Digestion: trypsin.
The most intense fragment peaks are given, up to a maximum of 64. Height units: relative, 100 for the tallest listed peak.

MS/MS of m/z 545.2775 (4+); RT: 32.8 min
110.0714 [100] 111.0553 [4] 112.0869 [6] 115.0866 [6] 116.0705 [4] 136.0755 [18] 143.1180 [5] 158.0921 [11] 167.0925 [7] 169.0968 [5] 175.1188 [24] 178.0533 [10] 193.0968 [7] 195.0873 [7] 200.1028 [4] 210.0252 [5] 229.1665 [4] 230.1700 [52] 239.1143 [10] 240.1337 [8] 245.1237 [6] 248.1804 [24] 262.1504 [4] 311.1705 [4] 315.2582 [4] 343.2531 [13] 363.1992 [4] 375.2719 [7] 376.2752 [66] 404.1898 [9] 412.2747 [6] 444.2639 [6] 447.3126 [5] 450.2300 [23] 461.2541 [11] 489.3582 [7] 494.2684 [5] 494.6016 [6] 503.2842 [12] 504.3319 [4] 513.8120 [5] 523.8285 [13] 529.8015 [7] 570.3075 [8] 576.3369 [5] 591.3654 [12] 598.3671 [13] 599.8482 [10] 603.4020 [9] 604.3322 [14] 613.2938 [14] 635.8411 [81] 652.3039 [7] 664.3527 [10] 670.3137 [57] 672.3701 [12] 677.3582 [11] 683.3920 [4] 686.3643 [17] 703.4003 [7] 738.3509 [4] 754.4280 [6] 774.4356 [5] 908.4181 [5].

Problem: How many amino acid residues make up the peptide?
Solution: 17 residues.

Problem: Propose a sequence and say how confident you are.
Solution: (tmt)-LC(cam)TVAQRPDTHGYSTSR, 0.99

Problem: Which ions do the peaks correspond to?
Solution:
- Imm-H, 110.0714
- Imm-R-NH3, 112.0869
- Imm-Y, 136.0755
- y1-NH3, 158.0921
- HG-CO internal, 167.0925
- y1, 175.1188
- HG internal, 195.0873
- AQ internal, 200.1028
- intact tag, 230.1700
- TH internal, 239.1143
- y2-NH3, 245.1237
- y2, 262.1504
- a1, 315.2582
- b1, 343.2531
- y3, 363.1992
- y7++, 404.1898
- y4, 450.2300
- b2, 503.2842
- b7++, 529.8015
- a3, 576.3369
- b3, 604.3322
- y5, 613.2938
- b9++, 635.8411
- y6-H2O, 652.3039
- y6, 670.3137
- b10-H2O++, 677.3582
- b10++, 686.3643
- b4, 703.4003
- y13++, 738.3509
- b5, 774.4356
- y8, 908.4181